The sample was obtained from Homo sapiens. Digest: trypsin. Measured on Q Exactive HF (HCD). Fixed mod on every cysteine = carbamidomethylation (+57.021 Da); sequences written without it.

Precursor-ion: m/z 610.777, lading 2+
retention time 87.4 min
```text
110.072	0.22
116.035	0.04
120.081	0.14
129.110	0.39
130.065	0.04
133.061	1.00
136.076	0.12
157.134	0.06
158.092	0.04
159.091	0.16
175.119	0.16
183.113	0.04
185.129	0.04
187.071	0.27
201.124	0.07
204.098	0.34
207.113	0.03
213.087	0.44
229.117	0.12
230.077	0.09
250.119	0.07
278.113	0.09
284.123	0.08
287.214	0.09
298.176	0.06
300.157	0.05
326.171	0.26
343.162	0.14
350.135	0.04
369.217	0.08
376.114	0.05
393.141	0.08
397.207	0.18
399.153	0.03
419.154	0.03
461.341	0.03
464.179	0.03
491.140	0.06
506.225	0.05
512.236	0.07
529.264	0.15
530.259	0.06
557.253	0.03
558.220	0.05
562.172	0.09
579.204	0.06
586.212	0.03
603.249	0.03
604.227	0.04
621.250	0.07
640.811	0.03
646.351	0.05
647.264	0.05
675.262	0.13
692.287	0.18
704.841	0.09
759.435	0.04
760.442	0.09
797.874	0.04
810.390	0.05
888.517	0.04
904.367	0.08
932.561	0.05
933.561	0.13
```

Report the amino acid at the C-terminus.
It is asparagine (N).

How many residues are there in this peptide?
The peptide is 11 residues long.

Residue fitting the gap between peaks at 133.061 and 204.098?
Spacing 71.037 -> alanine (A), residue mass 71.037.

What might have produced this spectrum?
LDNYDAPDIAN
Reliability: 0.99
Competing matches: -

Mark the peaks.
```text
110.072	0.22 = unknown
116.035	0.04 = y1-NH3
120.081	0.14 = unknown
129.110	0.39 = unknown
130.065	0.04 = unknown
133.061	1.00 = y1
136.076	0.12 = immonium Y
157.134	0.06 = int IA-CO
158.092	0.04 = unknown
159.091	0.16 = unknown
175.119	0.16 = unknown
183.113	0.04 = unknown
185.129	0.04 = int IA
187.071	0.27 = y2-NH3
201.124	0.07 = a2
204.098	0.34 = y2
207.113	0.03 = unknown
213.087	0.44 = int PD
229.117	0.12 = b2
230.077	0.09 = int DN
250.119	0.07 = int NY-CO
278.113	0.09 = int NY
284.123	0.08 = int DAP
287.214	0.09 = unknown
298.176	0.06 = unknown
300.157	0.05 = y3-NH3
326.171	0.26 = int PDI
343.162	0.14 = b3
350.135	0.04 = int YDA
369.217	0.08 = unknown
376.114	0.05 = unknown
393.141	0.08 = int DNY
397.207	0.18 = int APDI
399.153	0.03 = int DAPD
419.154	0.03 = unknown
461.341	0.03 = unknown
464.179	0.03 = int NYDA
491.140	0.06 = unknown
506.225	0.05 = b4
512.236	0.07 = y5-NH3
529.264	0.15 = y5
530.259	0.06 = unknown
557.253	0.03 = unknown
558.220	0.05 = unknown
562.172	0.09 = unknown
579.204	0.06 = unknown
586.212	0.03 = unknown
603.249	0.03 = unknown
604.227	0.04 = b5-NH3
621.250	0.07 = b5
640.811	0.03 = unknown
646.351	0.05 = unknown
647.264	0.05 = unknown
675.262	0.13 = b6-NH3
692.287	0.18 = b6
704.841	0.09 = unknown
759.435	0.04 = unknown
760.442	0.09 = unknown
797.874	0.04 = unknown
810.390	0.05 = unknown
888.517	0.04 = unknown
904.367	0.08 = b8
932.561	0.05 = unknown
933.561	0.13 = unknown
```

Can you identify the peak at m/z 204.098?
m/z 204.098 is due to y2, that is, the last 2 residues (AN), charge 1+.